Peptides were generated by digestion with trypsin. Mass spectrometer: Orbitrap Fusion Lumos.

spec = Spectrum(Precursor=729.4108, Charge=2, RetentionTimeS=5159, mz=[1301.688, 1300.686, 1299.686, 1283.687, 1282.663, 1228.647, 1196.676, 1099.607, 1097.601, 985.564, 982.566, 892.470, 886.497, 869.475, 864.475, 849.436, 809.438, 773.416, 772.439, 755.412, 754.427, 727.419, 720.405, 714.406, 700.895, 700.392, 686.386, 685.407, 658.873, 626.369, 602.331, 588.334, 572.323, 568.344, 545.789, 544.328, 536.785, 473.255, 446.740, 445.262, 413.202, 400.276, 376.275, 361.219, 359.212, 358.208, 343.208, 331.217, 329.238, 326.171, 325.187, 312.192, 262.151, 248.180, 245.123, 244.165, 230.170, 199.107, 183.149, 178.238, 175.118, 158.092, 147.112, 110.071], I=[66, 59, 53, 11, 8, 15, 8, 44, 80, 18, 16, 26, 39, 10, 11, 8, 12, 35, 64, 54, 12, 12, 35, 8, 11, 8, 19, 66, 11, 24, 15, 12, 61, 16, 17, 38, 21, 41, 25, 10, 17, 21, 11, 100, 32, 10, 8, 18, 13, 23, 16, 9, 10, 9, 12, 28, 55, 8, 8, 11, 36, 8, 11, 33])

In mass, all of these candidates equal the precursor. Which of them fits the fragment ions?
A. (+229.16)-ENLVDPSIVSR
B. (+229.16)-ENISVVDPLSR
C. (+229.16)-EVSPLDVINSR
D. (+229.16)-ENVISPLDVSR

Best fit: D
Matching the b and y ions to the spectrum gives 12 for A, 10 for B, 6 for C and 16 for D.

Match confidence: 99%
Fragment ions:
ion	m/z
y1	175.12
y2	262.15
y3	361.22
y6	686.39
y7	773.42
y8	886.50
y9	985.56
y10	1099.61
b1	359.21
b2	473.26
b3	572.32
b4	685.41
b5	772.44
b7	982.57
b8	1097.60
b9	1196.68
y1-NH3	158.09
y2-NH3	245.12
y3-H2O	343.21
y8-NH3	869.48
b5-H2O	754.43
b5-NH3	755.41
a1	331.22
a2	445.26
a3	544.33
prec-H2O 2+	720.41
int PLD	326.17
int SPLD	413.20
tag ion	230.17